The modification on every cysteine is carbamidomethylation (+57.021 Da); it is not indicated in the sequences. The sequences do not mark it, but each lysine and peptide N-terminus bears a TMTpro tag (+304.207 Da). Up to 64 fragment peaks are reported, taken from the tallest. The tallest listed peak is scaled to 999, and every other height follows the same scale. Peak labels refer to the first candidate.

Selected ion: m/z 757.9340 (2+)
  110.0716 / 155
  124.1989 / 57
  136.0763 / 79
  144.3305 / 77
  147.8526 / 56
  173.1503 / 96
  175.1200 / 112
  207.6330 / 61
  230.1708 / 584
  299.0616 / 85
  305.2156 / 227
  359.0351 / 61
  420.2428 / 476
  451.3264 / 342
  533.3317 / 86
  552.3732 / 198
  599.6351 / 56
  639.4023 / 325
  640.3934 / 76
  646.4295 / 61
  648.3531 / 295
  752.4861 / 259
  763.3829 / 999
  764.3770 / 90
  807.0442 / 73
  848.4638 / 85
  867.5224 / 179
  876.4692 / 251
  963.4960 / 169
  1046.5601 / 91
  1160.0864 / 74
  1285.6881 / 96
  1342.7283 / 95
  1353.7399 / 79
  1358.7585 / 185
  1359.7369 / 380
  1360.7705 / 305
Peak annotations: tag ion = 305.22 | b1 = 420.24 | y1 = 451.33 | b2 = 533.33 | y2 = 552.37 | y3 = 639.40 | b3 = 648.35 | y4 = 752.49 | b4 = 763.38 | y5 = 867.52 | b5 = 876.47 | b6 = 963.50
Candidate: DLDDISTK, high
Molecular formula: C53[13C]14H113N11[15N]4O23
Calculated monoisotopic mass: 1513.8485 Da
Protein's organism: Mus musculus
Residues the ladder does not order: none

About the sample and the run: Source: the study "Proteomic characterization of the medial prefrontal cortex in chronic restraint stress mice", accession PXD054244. Species sampled: Mus musculus. The proteins underwent trypsin digestion. Which instrument? Orbitrap Fusion Lumos.